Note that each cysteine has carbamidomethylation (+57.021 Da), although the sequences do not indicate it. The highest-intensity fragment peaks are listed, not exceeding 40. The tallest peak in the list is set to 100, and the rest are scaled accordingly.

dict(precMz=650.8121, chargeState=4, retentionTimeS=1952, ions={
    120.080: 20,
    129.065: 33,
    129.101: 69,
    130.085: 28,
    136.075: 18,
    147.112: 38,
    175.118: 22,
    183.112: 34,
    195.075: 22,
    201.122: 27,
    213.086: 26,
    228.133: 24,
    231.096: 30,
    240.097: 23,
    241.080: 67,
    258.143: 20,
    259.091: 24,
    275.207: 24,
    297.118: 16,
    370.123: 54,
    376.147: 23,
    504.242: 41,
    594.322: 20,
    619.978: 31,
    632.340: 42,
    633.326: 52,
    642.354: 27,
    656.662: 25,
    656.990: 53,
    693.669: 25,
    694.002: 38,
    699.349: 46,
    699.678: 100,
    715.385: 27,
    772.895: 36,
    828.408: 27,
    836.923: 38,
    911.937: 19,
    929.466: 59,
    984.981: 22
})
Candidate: EEEVQQGQQDLEKEREELQQK
Reliability: fairly confident, 90%
Close rivals: none
Modifications: none
Molecular formula: C106H174N32O44
Calculated mass: 2599.2362 Da
Intensity explained: 43%
Backbone bonds with an ion: 7 of 20
Protein's organism: Homo sapiens
Order taken from the database: E3-Q6, G7-Q8, L11-E12, K13-Q20
Assigned peaks: 129.101 y1-H2O+ | 241.080 b2-H2O+ | 929.466 y15++ | 370.123 b3-H2O+ | 147.112 y1+ | 836.923 y13++ | 772.895 y12++ | 619.978 y15+++ | 231.096 a2+ | 130.085 y1-NH3+ | 715.385 y11++ | 828.408 y13-NH3++ | 259.091 b2+ | 984.981 y16-NH3++ | 594.322 y9++ | 258.143 y2-NH3+

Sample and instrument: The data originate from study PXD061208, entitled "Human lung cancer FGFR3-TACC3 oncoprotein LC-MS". Organism: Homo sapiens. Recorded for this sample: strain: A549; material: cell lysate immunoprecipitate; extract: anti-FLAG immunoprecipitation. Digestion of the proteins employed trypsin. The instrument in this experiment was Orbitrap Exploris 480; ions were fragmented by HCD.